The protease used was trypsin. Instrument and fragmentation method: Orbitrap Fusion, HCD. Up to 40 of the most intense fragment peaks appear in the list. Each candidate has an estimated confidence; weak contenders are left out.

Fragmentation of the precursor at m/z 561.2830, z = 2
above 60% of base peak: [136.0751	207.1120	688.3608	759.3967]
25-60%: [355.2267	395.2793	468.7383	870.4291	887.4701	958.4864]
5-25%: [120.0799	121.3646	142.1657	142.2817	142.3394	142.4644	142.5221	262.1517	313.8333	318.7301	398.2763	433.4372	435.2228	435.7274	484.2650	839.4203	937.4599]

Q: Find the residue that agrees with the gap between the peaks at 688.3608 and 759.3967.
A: The gap amounts to 71.0359; the matching residue is alanine (A) at residue mass 71.0371.

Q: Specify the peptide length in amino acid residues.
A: Its length is 10 residues.

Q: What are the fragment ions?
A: 355.2267 y3, 484.2650 y4, 688.3608 y6, 759.3967 y7, 887.4701 y8, 958.4864 y9, 870.4291 y8-NH3, 435.2228 y8-H2O++, 207.1120 a2, 120.0799 immonium F, 136.0751 immonium Y, 435.7274 y8-H2O++ isotope

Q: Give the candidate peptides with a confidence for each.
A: YAQAGFEGFK[Label:2H(4)] - very high, 99%

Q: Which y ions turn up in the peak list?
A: y3, y4, y6, y7, y8 and y9.

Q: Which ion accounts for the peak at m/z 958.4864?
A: m/z 958.4864 = y9; the last 9 residues (AQAGFEGFK), charge 1+.

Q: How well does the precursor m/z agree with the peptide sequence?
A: By calculation the m/z is 561.2818, which means an error of +2.1 ppm.